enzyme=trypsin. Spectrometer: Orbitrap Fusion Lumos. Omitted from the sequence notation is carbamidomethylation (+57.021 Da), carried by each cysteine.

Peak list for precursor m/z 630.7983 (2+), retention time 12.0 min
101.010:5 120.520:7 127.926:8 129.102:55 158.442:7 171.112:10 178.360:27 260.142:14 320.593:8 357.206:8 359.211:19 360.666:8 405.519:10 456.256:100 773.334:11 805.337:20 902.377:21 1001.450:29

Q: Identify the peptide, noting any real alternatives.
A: MKVESDDPPSR [firm, 99%]

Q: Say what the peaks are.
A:
- 456.26: y4
- 773.33: y7
- 1001.45: y9
- 260.14: b2
- 359.21: b3
- 805.34: b7
- 902.38: b8